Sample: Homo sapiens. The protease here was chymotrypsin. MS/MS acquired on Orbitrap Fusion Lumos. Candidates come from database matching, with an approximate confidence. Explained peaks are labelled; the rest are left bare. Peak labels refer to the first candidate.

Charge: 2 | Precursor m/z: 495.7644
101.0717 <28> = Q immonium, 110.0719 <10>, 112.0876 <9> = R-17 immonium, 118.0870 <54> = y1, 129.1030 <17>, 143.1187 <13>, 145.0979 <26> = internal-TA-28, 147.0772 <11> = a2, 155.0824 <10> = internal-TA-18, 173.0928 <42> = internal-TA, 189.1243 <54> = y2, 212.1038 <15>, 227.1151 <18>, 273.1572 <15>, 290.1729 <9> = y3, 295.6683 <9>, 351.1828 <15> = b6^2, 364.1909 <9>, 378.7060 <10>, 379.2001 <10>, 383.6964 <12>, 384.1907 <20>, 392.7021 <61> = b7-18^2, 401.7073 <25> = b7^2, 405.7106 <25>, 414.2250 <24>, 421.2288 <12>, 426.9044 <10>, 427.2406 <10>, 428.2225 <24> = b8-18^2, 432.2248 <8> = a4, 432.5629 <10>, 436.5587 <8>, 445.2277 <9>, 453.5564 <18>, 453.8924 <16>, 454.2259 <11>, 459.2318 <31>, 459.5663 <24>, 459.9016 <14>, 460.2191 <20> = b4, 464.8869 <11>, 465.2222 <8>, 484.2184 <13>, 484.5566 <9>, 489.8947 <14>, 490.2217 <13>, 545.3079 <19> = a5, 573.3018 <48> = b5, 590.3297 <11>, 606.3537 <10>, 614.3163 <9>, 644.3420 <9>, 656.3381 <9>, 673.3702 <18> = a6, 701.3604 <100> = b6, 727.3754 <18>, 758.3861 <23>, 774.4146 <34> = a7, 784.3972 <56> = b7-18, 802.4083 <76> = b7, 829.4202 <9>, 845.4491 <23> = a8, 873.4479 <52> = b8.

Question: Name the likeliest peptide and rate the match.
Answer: SSREIQTAV (0.85)

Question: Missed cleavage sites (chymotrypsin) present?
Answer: Count: 0.